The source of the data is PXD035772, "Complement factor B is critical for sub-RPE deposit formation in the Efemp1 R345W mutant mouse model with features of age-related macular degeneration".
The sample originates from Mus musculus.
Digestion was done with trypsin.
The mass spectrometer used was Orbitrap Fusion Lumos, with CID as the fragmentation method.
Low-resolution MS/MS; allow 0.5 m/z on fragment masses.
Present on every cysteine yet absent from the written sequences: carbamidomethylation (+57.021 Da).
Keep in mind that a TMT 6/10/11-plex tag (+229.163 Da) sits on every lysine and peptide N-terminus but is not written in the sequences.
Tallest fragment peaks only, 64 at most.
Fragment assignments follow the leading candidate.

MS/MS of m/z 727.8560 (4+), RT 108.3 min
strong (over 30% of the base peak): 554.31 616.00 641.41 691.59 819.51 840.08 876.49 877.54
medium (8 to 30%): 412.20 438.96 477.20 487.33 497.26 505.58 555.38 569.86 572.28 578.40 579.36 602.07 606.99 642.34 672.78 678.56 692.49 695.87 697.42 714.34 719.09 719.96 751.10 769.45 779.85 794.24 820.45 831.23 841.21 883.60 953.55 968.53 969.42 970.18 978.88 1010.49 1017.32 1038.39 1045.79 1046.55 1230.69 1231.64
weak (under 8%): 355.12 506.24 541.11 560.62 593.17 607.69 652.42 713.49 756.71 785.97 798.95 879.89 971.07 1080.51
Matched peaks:
mz,ion
497.26,y(5)
554.31,y(6)
555.38,y(6) 13C
569.86,y(13)^2+
578.40,b(4)
616.00,b(11)^2+
641.41,y(7)
642.34,y(7) 13C
691.59,b(5)
692.49,b(5) 13C
769.45,y(9)
819.51,b(6)
820.45,b(6) 13C
840.08,y(19)^2+
876.49,b(7)
877.54,b(7) 13C
883.60,y(20)^2+
953.55,y(11)
968.53,y(22)^2+
1010.49,y(12)
1017.32,y(23)^2+
1045.79,y(24)^2+
1230.69,b(11)
1231.64,b(11) 13C
Possible peptides:
* GFSGLQGPP(+15.99)GSPGSP(+15.99)GEQGPSGASGPAGPR [tentative, 55%]
* GFSGLQGPP(+15.99)GSP(+15.99)GSPGEQGPSGASGPAGPR [speculative, 15%]
* something else [speculative, 30%]
The site of the modification is ambiguous.
Neutral mass: 2907.395 Da